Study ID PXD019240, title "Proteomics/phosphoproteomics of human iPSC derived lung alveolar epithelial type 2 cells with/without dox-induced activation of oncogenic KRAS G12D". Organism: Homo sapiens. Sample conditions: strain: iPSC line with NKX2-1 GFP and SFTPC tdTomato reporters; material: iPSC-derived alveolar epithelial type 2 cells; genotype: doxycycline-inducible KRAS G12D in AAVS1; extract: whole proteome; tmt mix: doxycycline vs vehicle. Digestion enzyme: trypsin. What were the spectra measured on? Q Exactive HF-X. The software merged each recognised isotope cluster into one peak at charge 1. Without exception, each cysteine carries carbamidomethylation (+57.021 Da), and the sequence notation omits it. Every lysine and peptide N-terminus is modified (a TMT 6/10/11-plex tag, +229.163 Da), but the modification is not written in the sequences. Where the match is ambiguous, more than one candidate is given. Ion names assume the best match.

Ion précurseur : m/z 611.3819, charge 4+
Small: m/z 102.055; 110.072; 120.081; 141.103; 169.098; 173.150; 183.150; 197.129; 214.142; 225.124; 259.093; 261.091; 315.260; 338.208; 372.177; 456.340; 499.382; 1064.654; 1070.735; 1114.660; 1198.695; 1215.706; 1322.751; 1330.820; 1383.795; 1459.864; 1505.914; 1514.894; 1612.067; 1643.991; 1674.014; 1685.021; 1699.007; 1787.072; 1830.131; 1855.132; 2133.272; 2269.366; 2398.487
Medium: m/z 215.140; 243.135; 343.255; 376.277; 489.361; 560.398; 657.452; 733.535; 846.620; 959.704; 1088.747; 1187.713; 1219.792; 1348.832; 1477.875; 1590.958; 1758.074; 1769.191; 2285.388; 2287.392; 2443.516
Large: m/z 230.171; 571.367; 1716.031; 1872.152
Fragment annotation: immonium E 102.055; immonium F 120.081; tag ion 230.171; a1 315.260; b1 343.255; y1 376.277; b2 456.340; y2 489.361; y3 560.398; b3 571.367; y4 657.452; y9 1505.914; y10-H2O 1643.991; b10 1685.021; y11-NH3 1758.074; y12-NH3 1855.132; y12 1872.152
Top candidate: LLDPIREKFNTPALK
Confidence: confident
Alternative assignments: none
Precursor mass error: +0.3 ppm
Species: Homo sapiens
Precursor neutral mass: 2441.498 Da